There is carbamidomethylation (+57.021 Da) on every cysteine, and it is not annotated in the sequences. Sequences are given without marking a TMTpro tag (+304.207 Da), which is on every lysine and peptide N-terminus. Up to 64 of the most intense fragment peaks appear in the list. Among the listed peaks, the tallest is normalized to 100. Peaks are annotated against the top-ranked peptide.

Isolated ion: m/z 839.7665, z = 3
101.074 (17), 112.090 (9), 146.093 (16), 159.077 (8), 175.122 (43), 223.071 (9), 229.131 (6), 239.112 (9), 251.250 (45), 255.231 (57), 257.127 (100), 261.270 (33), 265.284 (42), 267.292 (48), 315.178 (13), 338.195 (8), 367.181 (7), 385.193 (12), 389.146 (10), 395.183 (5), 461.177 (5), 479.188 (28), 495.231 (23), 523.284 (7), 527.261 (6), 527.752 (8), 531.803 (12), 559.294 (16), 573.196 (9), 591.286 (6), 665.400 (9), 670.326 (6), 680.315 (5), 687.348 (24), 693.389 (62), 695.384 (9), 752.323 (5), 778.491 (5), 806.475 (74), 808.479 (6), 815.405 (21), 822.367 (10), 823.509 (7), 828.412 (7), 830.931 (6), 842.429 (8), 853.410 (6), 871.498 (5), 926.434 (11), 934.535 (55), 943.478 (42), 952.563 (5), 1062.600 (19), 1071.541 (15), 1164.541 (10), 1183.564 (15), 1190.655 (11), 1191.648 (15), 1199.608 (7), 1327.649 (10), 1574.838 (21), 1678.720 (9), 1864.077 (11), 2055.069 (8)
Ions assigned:
ion	m/z
b_5	806.475
b_4	693.389
b_6	934.535
y_1	175.122
y_7	943.478
y_5	687.348
y_6	815.405
b_11	1574.838
b_7	1062.600
y_4	559.294
b_8 13C	1191.648
y_8	1071.541
y_7-NH3	926.434
b_8	1190.655
y_10	1327.649
a_4	665.400
y_8-NH3++	527.752
y_9	1199.608
y_5-NH3	670.326
Candidate: MVSALQQQQQQQQQQQQR
Reliability: confident
Modified residues: only the fixed ones
Formula: C96[13C]7H174N34[15N]2O35S
Monoisotopic mass: 2516.2839 Da
Precursor error: -2.5 ppm
Matched intensity: 41%
Cleavages seen: 12 of 17
Measured neutral mass: 2516.278 Da
Order taken from the database: M1-A4

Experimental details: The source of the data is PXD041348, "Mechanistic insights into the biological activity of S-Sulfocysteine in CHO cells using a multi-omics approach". The sample material stems from Cricetulus griseus. The study examines how S-sulfocysteine, a cysteine derivative used in feeds, is taken up and metabolized by antibody-producing CHO-K1 GS cells during a fed-batch process. Cells fed cysteine or S-sulfocysteine were sampled over culture days for metabolomics and TMT-based proteomics. These runs are high-pH fractions of one TMT-multiplexed day-10 proteome sample. Conditions of this sample: run type: fraction series; strain: CHO-K1 GS; material: cells; extract: tryptic peptides, high pH reversed-phase fraction; fraction: fraction 3. The protease here was trypsin. The mass spectrometer used for acquisition was timsTOF Pro.